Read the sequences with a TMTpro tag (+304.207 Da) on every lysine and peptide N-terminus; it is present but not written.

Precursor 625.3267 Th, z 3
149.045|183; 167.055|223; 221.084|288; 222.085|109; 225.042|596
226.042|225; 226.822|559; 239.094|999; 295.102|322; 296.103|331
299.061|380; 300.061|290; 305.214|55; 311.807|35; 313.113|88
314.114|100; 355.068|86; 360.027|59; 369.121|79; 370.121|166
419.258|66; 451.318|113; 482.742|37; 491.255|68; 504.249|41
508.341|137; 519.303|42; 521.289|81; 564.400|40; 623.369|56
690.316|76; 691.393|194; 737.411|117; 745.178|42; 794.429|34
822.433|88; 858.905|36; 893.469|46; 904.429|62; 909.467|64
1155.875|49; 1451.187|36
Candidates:
* SELGMAPM[+15.9949]NDGK (confidence 0.90)
Chemical formula: C66[13C]14H134N16[15N]4O26S2; Intensity explained: 15%; Cleavages seen: 8 of 11; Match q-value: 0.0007; Species: Bdellovibrio bacteriovorus; Measured neutral mass: 1872.958 Da
Identified fragments:
305.21,cleaved tag
451.32,y1
482.74,y6-NH3(2+)
491.26,y6(2+)
508.34,y2
521.29,b2
623.37,y3
691.39,b4
737.41,y4
822.43,b5
893.47,b6

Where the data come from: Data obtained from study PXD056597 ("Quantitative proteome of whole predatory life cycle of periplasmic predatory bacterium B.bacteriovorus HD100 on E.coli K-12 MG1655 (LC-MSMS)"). This sample is of Bdellovibrio bacteriovorus HD100 origin. The sample was digested using trypsin. Source instrument: Orbitrap Fusion Lumos.